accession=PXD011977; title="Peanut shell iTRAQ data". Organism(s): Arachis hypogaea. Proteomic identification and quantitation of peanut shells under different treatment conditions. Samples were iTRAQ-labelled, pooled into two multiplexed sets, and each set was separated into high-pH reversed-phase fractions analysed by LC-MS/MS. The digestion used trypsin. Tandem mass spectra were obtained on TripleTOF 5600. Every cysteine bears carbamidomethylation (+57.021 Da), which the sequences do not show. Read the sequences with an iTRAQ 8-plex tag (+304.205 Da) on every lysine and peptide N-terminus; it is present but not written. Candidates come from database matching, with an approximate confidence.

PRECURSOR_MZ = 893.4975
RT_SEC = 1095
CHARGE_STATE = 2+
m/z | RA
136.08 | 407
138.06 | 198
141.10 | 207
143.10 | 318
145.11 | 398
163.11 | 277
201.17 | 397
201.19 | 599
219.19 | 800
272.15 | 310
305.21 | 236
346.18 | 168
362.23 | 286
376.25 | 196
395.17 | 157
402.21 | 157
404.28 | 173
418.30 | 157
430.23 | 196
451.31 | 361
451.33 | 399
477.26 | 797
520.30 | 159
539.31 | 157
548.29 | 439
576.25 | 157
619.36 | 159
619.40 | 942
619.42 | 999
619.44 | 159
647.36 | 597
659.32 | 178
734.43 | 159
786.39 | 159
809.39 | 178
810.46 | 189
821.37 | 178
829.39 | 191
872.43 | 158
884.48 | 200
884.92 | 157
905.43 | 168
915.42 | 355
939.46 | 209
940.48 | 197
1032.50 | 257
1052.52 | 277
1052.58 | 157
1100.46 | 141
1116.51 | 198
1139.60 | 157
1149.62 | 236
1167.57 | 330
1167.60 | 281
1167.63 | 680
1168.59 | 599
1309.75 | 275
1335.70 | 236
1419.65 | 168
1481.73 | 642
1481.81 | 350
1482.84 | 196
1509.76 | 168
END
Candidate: GDAVYEIDPAK - 99%
Modifications: only the fixed ones
Monoisotopic mass: 1784.9770 Da
Mass error: +1.9 ppm
Bonds covered: 8 of 10
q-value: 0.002
Residues whose order the peaks leave open: Y5-E6, P9-A10
Fragment annotation: 136.08 -> imm(Y), 305.21 -> cleaved tag, 362.23 -> b1, 451.31 -> y1, 477.26 -> b2, 520.30 -> a3, 548.29 -> b3, 619.42 -> y3, 647.36 -> b4, 734.43 -> y4, 884.48 -> p-H2O²⁺, 939.46 -> b6, 1139.60 -> y7, 1167.57 -> b8, 1309.75 -> y9